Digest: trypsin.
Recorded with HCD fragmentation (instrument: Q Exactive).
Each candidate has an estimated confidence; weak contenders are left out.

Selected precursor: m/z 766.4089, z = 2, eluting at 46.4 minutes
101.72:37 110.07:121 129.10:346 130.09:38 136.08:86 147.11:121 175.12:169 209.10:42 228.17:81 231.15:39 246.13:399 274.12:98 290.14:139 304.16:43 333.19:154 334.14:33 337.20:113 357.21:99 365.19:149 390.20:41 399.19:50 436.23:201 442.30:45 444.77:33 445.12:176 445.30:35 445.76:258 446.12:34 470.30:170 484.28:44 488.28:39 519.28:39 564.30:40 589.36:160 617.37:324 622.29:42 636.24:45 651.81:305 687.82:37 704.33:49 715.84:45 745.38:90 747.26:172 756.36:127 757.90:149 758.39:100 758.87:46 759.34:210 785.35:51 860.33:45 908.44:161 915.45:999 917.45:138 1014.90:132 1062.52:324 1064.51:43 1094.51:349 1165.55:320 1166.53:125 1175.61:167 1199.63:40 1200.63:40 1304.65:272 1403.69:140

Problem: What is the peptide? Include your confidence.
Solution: KVELFPNGQSVGEK (99%)

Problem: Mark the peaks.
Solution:
147.11,y1
519.28,y5
915.45,y9
1062.52,y10
1175.61,y11
1304.65,y12
1403.69,y13
228.17,b2
357.21,b3
470.30,b4
617.37,b5
1199.63,b11
129.10,y1-H2O
130.09,y1-NH3
442.30,a4
757.90,parent-NH3^2
390.20,int(ELF)
1200.63,b11 M+1

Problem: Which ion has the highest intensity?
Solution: m/z 915.45 corresponds to y9, i.e. the last 9 residues (PNGQSVGEK), charge 1+.

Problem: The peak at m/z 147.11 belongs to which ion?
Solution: At m/z 147.11: y1, corresponding to the last residue (K), charge 1+.